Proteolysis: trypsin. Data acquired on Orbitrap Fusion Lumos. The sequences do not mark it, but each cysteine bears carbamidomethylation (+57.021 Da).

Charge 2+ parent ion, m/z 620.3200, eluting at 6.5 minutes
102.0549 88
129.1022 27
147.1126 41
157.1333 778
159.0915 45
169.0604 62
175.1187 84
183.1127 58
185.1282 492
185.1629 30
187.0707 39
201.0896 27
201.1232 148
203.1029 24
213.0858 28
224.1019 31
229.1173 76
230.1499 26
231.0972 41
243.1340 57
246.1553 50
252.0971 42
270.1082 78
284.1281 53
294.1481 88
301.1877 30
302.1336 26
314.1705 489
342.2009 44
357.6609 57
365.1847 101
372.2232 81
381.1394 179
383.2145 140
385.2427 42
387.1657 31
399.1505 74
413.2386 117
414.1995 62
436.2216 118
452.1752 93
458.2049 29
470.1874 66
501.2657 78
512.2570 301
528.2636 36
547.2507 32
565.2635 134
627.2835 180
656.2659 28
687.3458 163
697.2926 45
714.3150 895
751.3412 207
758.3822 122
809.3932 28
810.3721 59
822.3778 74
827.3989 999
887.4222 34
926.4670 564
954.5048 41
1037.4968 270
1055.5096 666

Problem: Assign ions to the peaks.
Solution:
y1 +R 175.1187
y2 +A 246.1553
y3 +H 383.2145
y4 +E 512.2570
y5 +D 627.2835
y6 +S 714.3150
y6^2 357.6609
y7 +L 827.3989
y7^2 414.1995
y8 +V 926.4670
y9 +E 1055.5096
y9^2 528.2636
b2 +AI 185.1282
b3 +E 314.1705
b4 +V 413.2386
y6-NH3 697.2926
y7-H2O 809.3932
y7-NH3 810.3721
y9-H2O 1037.4968
a2 157.1333
a4 385.2427
internal LS-H2O 183.1127
internal LS 201.1232
internal EV 229.1173
internal IE 243.1340
internal IEV 342.2009
imm. E 102.0549

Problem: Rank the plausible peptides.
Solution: AIEVLSDEHAR, high

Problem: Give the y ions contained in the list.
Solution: y1, y2, y3, y4, y5, y6, y7, y8 and y9.

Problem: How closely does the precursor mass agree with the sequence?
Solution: Calculated m/z 620.3200 implies an error of -0.1 ppm.

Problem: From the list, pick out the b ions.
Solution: b2, b3 and b4.

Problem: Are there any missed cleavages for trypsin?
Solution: Count: 0.